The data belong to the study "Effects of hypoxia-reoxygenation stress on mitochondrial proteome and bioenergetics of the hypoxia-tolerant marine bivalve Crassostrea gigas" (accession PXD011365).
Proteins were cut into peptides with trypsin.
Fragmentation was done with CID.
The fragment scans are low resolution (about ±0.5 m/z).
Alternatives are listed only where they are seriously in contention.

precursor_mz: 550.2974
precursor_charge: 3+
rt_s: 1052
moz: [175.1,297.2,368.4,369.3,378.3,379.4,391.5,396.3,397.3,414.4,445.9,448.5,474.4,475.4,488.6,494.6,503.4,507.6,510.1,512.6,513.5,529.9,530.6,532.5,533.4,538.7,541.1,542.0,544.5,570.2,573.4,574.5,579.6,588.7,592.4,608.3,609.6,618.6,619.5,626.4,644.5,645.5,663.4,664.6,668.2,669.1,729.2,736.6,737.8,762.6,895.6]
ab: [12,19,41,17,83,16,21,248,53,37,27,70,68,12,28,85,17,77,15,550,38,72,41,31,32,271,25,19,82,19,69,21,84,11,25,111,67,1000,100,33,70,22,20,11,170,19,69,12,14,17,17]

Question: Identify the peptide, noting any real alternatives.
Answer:
* EGKVPDKGGHAVGLER, probability 99%

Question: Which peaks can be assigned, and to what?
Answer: 618.6 -> y12++; 512.6 -> y10++; 538.7 -> b11++; 396.3 -> b4-H2O; 668.2 -> y13++; 494.6 -> b10-H2O++; 579.6 -> b12-H2O++; 544.5 -> p-H2O+++; 529.9 -> b11-H2O++; 644.5 -> y6; 448.5 -> y9++; 729.2 -> b15-H2O++; 573.4 -> y5; 474.4 -> y4; 414.4 -> b4; 626.4 -> b6; 645.5 -> y6 isotope; 391.5 -> y7++; 574.5 -> y5 isotope; 895.6 -> y9; 475.4 -> y4 isotope

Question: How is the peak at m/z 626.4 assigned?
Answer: m/z 626.4 is labelled b6, which refers to the first 6 residues (EGKVPD), charge 1+.